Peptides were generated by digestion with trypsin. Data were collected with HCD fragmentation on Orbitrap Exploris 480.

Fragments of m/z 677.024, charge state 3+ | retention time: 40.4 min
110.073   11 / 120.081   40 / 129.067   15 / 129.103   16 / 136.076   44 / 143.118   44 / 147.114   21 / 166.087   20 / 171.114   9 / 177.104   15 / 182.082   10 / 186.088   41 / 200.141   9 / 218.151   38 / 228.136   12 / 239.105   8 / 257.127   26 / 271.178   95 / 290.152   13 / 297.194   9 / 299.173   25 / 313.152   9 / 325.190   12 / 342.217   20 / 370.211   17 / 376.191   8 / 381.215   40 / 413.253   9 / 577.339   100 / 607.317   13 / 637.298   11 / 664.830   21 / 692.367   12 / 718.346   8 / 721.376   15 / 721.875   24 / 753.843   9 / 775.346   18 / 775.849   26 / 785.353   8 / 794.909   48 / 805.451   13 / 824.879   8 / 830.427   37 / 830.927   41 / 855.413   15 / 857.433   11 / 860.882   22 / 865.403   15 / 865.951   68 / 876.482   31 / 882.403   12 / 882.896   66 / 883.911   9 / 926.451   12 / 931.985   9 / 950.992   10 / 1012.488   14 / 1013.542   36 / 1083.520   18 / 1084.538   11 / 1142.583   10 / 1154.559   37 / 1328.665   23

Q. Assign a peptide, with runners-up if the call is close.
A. AGGIAAFIDAEHALDPVYAK
Match confidence: 0.99

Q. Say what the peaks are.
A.
| m/z | ion |
|---|---|
| 577.339 | y5 |
| 271.178 | a4 |
| 865.951 | y16 2+ |
| 794.909 | y14 2+ |
| 136.076 | Y immonium |
| 143.118 | internal GI-CO |
| 830.927 | y15 2+ isotope |
| 186.088 | b3 |
| 381.215 | y3 |
| 120.081 | F immonium |
| 218.151 | y2 |
| 830.427 | y15 2+ |
| 1013.542 | y9 |
| 876.482 | y8 |
| 299.173 | b4 |
| 721.875 | y13 2+ isotope |
| 1328.665 | y12 |
| 664.830 | y12 2+ |
| 147.114 | y1 |
| 342.217 | a5 |
| 370.211 | b5 |
| 129.103 | y1-H2O |
| 721.376 | y13 2+ |
| 129.067 | b2 |
| 607.317 | y11 2+ |
| 805.451 | y7 |
| 290.152 | internal AAF |
| 228.136 | internal GGI |
| 692.367 | y6 |
| 110.073 | H immonium |
| 857.433 | y16-NH3 2+ |
| 950.992 | y18 2+ |
| 1142.583 | y10 |
| 200.141 | y2-H2O |
| 171.114 | internal GI |
| 376.191 | internal FID |

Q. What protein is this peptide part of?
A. Protein RecA (recA, A0A1M6F0C9, Desulfofundulus thermosubterraneus), residues 91 to 110.